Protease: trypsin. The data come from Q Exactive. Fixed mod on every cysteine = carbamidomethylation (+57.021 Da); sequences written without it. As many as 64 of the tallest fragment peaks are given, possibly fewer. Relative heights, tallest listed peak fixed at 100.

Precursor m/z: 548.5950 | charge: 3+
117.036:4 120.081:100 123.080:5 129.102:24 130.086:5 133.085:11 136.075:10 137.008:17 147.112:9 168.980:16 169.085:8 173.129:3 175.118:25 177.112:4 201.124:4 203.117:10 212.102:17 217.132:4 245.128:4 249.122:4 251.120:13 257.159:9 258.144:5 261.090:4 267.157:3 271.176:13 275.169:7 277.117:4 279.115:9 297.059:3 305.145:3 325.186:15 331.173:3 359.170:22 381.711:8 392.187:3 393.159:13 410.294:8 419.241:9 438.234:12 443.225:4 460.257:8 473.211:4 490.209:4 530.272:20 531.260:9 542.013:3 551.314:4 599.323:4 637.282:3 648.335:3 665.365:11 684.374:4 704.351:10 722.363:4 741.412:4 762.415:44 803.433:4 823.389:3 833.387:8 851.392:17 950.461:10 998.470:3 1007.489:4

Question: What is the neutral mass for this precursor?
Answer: 1642.763 Da, calculated as (m/z − 1.00728) × 3.

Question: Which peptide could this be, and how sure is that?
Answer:
1. FMNPFNMPNLYQK 0.99

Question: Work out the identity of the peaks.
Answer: y1 147.112, y2 275.169, y3 438.234, y4 551.314, y5 665.365, y6 762.415, y6(2+) 381.711, y8 1007.489, b2 279.115, b3 393.159, b4 490.209, b5 637.282, y1-18 129.102, y1-17 130.086, y2-18 257.159, y2-17 258.144, y5-17 648.335, a2 251.120, internal NP 212.102, internal PF-28 217.132, internal PF 245.128, internal PNL 325.186, internal NPF 359.170, internal NPFN 473.211, imm. F 120.081, imm. Y 136.075

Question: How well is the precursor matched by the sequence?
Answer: From the calculated m/z, 548.5951, an error of -0.3 ppm follows.

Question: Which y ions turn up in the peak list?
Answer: y1, y2, y3, y4, y5, y6 and y8.

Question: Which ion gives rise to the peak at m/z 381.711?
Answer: The peak at m/z 381.711 is assigned to y6(2+), which represents the last 6 residues (PNLYQK), charge 2+.

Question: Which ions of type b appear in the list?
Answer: b2, b3, b4 and b5.